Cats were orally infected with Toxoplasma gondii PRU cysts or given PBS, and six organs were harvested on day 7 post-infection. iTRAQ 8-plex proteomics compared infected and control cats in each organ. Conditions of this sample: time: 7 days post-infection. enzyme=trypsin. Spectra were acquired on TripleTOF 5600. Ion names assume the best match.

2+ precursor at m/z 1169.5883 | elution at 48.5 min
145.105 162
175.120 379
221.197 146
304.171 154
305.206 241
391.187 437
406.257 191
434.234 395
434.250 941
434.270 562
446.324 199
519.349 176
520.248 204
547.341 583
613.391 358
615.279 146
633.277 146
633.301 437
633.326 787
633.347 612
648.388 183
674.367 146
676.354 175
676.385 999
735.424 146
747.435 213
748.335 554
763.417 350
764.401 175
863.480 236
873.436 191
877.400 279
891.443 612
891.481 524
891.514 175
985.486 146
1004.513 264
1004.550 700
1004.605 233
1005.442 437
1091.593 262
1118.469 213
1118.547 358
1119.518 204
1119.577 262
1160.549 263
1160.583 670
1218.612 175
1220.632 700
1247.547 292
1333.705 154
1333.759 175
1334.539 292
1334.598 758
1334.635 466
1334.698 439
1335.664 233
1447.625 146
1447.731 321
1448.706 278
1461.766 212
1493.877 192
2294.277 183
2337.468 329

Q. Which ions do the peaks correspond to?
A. 175.12: y1, 391.19: y3, 633.33: y5, 748.34: y6, 877.40: y7, 1005.44: y8, 1118.55: y9, 1334.60: y11, 434.25: b1, 547.34: b2, 676.39: b3, 763.42: b4, 891.48: b5, 1004.55: b6, 1091.59: b7, 1220.63: b8, 1333.71: b9, 1461.77: b10, 615.28: y10-H2O++, 406.26: a1, 519.35: a2, 648.39: a3, 735.42: a4, 863.48: a5, 1160.58: precursor-H2O++

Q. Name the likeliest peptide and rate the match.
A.
1. (itraq8)-ELESQISELQEDLESER	0.99

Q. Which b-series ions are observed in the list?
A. b1, b2, b3, b4, b5, b6, b7, b8, b9 and b10.